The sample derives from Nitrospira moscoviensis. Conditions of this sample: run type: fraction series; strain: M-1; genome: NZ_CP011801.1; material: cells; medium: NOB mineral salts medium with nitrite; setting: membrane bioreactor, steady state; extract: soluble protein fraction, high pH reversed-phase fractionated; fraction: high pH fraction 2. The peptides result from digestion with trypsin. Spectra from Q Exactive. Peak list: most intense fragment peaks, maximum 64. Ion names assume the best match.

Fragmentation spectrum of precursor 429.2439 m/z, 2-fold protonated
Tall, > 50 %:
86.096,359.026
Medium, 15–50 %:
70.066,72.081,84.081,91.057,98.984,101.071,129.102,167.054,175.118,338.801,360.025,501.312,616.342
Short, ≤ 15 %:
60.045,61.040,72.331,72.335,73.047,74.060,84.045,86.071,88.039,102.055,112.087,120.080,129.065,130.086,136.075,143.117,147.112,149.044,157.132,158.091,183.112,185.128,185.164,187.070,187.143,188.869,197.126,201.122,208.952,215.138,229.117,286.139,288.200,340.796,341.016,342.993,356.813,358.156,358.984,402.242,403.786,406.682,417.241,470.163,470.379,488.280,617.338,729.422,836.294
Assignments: 175.118 (y1) | 402.242 (y3) | 501.312 (y4) | 616.342 (y5) | 729.422 (y6) | 129.065 (b2) | 158.091 (y1-NH3) | 101.071 (a2) | 72.081 (imm. V) | 84.045 (imm. Q-NH3) | 86.096 (imm. L/I) | 88.039 (imm. D) | 112.087 (imm. R-NH3)
Top candidate: GALDVQVR
Match confidence: near certain, 99%
Mods: none
Precursor error: -4.0 ppm
Bonds covered: 5 of 7
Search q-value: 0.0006
Protein match: Malate dehydrogenase (Oxaloacetate-decarboxylating) (maeA, A0A0K2GC35)
Organism: Nitrospira moscoviensis